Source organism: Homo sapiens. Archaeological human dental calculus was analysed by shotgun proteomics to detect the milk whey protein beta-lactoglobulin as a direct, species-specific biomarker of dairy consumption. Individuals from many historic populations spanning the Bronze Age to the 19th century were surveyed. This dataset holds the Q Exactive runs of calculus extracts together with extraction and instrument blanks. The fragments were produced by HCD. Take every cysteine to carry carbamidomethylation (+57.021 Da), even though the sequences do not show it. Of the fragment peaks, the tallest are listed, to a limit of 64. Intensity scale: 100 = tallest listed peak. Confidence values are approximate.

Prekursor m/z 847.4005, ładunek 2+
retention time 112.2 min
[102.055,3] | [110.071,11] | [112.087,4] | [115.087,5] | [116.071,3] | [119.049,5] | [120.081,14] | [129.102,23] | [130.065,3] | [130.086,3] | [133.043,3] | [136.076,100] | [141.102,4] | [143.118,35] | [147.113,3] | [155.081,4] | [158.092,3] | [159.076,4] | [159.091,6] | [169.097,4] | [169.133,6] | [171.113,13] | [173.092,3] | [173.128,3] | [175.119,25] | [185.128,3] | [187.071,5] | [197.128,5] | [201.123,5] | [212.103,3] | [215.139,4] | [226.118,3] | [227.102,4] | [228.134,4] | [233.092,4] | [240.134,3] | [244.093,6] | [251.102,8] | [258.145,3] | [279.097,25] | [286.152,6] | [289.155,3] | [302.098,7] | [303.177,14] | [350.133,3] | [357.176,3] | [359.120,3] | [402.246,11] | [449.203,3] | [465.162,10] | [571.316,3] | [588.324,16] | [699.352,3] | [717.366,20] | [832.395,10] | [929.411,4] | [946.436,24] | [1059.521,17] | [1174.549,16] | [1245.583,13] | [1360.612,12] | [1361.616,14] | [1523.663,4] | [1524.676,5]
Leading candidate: GIYN[+0.9840]ADLNDEWVQR, secure, 99%
Molecular formula: C74H108N20O26
Calculated mass: 1692.7744 Da
Precursor mass error: +7.1 ppm
Intensity explained: 75%
Cleavages seen: 12 of 13
Order taken from the database: G1-I2
Matched peaks:
- y1, 175.119
- y2, 303.177
- y3, 402.246
- y4, 588.324
- y5, 717.366
- y6, 832.395
- y7, 946.436
- y8, 1059.521
- y9, 1174.549
- y10, 1245.583
- y11, 1360.612
- y12, 1523.663
- b2, 171.113
- b4, 449.203
- y1-NH3, 158.092
- y2-NH3, 286.152
- y5-H2O, 699.352
- y7-NH3, 929.411
- a2, 143.118
- internal N[+0.9840]A-CO, 159.076
- internal N[+0.9840]A, 187.071
- internal LN, 228.134
- internal YN[+0.9840]-CO, 251.102
- internal YN[+0.9840], 279.097
- internal N[+0.9840]AD, 302.098
- internal YN[+0.9840]A, 350.133
- internal NDE, 359.120
- internal YN[+0.9840]AD, 465.162
- E immonium, 102.055
- R-NH3 immonium, 112.087
- Y immonium, 136.076
- W immonium, 159.091
- y11 13C, 1361.616
- y12 13C, 1524.676